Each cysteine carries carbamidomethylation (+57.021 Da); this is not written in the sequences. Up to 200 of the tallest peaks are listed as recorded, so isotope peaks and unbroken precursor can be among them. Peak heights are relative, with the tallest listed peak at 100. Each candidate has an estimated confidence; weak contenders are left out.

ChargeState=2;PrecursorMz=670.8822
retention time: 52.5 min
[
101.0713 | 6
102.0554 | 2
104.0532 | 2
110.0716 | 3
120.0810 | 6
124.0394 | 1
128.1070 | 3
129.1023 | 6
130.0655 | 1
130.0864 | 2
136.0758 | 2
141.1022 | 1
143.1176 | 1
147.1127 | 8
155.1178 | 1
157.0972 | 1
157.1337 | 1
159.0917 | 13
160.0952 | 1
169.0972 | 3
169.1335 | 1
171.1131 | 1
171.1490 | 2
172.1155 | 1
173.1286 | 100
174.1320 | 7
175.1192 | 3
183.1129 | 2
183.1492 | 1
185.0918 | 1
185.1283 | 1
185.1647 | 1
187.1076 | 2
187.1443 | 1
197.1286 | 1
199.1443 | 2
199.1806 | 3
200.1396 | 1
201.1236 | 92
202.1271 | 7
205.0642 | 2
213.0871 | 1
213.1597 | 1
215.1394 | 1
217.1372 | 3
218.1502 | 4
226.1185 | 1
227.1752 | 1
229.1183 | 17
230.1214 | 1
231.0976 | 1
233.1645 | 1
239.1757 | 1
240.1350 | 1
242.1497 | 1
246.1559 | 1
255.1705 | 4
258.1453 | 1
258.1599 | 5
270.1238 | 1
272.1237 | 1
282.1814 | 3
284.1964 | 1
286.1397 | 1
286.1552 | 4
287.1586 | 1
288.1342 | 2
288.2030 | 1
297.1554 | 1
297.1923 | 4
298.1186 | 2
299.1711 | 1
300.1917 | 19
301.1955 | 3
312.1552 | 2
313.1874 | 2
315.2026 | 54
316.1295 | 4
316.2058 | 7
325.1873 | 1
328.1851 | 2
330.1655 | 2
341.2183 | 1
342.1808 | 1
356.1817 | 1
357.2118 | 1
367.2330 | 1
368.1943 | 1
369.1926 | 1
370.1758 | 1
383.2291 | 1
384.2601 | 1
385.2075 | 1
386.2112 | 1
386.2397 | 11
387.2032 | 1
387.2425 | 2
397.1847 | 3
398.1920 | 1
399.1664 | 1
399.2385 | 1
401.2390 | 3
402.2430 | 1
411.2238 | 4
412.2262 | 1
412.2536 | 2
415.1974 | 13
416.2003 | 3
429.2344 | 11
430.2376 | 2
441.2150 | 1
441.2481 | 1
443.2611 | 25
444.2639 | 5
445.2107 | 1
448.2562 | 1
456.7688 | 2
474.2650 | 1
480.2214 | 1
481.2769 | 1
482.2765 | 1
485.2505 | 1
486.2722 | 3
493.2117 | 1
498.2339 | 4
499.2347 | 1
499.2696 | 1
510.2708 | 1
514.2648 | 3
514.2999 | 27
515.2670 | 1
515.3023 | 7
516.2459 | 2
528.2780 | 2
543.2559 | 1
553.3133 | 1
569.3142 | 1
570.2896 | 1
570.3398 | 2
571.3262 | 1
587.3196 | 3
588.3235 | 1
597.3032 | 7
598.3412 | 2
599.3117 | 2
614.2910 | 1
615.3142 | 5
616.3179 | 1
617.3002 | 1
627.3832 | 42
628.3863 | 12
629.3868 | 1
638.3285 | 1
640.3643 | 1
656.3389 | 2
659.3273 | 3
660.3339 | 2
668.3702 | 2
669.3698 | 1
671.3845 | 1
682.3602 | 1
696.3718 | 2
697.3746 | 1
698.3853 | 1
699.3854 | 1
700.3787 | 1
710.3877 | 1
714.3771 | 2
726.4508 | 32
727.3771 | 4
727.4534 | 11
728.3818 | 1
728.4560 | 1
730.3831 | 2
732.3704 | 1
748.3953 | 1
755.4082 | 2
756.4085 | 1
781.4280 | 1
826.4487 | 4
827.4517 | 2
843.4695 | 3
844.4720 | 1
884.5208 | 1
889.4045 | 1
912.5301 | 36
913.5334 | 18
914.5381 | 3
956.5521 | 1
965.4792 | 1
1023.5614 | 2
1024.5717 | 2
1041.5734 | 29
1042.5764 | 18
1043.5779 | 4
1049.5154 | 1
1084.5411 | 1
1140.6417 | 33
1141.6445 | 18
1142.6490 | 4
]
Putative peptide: TVVEWVLAGAPAK (very high, 99%)
Formula: C63H101N15O17; Calculated monoisotopic mass: 1339.7500 Da; Precursor error: -0.1 ppm; Intensity explained: 85%; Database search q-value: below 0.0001; Protein match: C-type cytochrome (H16_A3570, Q0K5U3); Species: Cupriavidus necator; Residues the ladder does not order: T1-V2
Annotation:
  147.1127 y1
  218.1502 y2
  315.2026 y3
  386.2397 y4
  443.2611 y5
  514.2999 y6
  627.3832 y7
  726.4508 y8
  912.5301 y9
  456.7688 y9++
  1041.5734 y10
  1140.6417 y11
  201.1236 b2
  300.1917 b3
  429.2344 b4
  615.3142 b5
  714.3771 b6
  129.1023 y1-H2O
  130.0864 y1-NH3
  200.1396 y2-H2O
  297.1923 y3-H2O
  448.2562 y9-NH3++
  1023.5614 y10-H2O
  183.1129 b2-H2O
  282.1814 b3-H2O
  411.2238 b4-H2O
  597.3032 b5-H2O
  696.3718 b6-H2O
  173.1286 a2
  401.2390 a4
  587.3196 a5
  141.1022 int AP-CO
  157.1337 int LA-CO
  169.0972 int AP
  171.1490 int VV-CO
  185.1283 int LA
  185.1647 int VL-CO
  199.1443 int VV
  213.1597 int VL
  226.1185 int GAP
  229.1183 int VE
  240.1350 int APA
  242.1497 int LAG
  258.1599 int WV-CO
  284.1964 int VLA
  286.1552 int WV
  288.1342 int EW-CO
  297.1554 int AGAP
  298.1186 int EW-H2O
  313.1874 int LAGA
  316.1295 int EW
  328.1851 int VVE
  341.2183 int VLAG
  397.1847 int VEW-H2O
  399.2385 int WVL
  415.1974 int VEW
  514.2648 int VVEW
  528.2780 int EWVL
  102.0554 immonium E
  159.0917 immonium W
  160.0952 immonium W 13C
  174.1320 a2 13C
  202.1271 b2 13C
  230.1214 int VE 13C
  287.1586 int WV 13C
  301.1955 b3 13C
  316.2058 y3 13C
  387.2425 y4 13C
  398.1920 int VEW-H2O 13C
  402.2430 a4 13C
  412.2262 b4-H2O 13C
  416.2003 int VEW 13C
  430.2376 b4 13C
  444.2639 y5 13C
  515.2670 int VVEW 13C
  515.3023 y6 13C
  588.3235 a5 13C
  616.3179 b5 13C
  628.3863 y7 13C
  629.3868 y7 13C2
  697.3746 b6-H2O 13C
  727.4534 y8 13C
  728.4560 y8 13C2
  913.5334 y9 13C
  914.5381 y9 13C2
  1024.5717 y10-H2O 13C
  1042.5764 y10 13C
  1043.5779 y10 13C2
  1141.6445 y11 13C
  1142.6490 y11 13C2

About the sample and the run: Derived from Cupriavidus necator H16. Bead-beating lysis in urea/TEAB, DTT reduction, chloroacetamide alkylation, Lys-C and trypsin digestion, SPE cleanup; nanoLC C18 (50 cm) 90 min gradient on Q Exactive HF, data-dependent top-8 acquisition, label-free. Recorded for this sample: strain: H16 (DSM 428); genome: GCA_000009285.2; material: whole cells; setting: chemostat steady state; medium: minimal medium, ammonium limitation (fructose carbon source); dilution rate: 0.20 per hour. The protease here was trypsin. Acquisition: HCD on Q Exactive HF.